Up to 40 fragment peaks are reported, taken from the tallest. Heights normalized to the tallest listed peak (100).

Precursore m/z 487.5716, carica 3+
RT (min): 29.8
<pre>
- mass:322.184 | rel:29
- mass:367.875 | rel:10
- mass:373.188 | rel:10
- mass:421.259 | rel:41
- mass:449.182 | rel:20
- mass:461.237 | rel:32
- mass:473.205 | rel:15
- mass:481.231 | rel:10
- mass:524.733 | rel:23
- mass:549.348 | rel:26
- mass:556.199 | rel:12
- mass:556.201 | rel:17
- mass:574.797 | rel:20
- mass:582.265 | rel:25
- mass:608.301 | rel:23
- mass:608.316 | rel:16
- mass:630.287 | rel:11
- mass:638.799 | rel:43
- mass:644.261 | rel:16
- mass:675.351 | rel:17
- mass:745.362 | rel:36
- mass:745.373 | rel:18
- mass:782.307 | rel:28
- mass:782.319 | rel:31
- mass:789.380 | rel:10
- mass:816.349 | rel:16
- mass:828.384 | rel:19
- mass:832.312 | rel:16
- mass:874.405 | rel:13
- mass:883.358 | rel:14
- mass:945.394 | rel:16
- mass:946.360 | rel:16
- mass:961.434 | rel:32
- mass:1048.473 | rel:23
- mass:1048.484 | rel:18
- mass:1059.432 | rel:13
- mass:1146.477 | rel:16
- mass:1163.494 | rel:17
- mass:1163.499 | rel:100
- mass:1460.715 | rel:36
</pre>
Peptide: ALLDSSEHFENAK, very strong, 99%
Chemical formula: C63H97N17O23; Monoisotopic mass: 1459.6943 Da; Matched intensity: 32%; Bonds covered: 8 of 12; Source protein: Dihydrolipoyl dehydrogenase (lpdA, A0A3M7TIV1); Position in protein: 52-64; Measured neutral mass: 1459.693 Da; Order taken from the database: A1-L2, E10-K13
Peak assignments: y11^2 at 638.799; y6 at 745.362; y8 at 961.434; y4 at 461.237; y5 at 608.301; y9^2 at 524.733; y9 at 1048.473; y10 at 1163.494; y10-NH3 at 1146.477; y7 at 874.405; y11-NH3^2 at 630.287; y6^2 at 373.188; y8^2 at 481.231

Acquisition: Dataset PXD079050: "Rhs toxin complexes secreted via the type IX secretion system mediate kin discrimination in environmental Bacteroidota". This sample is of Chryseobacterium nematophagum origin. Overnight culture supernatants were filtered and proteins precipitated with TCA, then digested with trypsin by FASP. Peptides were run by nanoLC on a C18 Aurora column coupled to a timsTOF HT in DDA-PASEF mode. Conditions of this sample: material: culture supernatant (secreted proteins); time: overnight culture; extract: TCA precipitation. The protein sample was treated with trypsin for digestion. The measurements were made on timsTOF HT.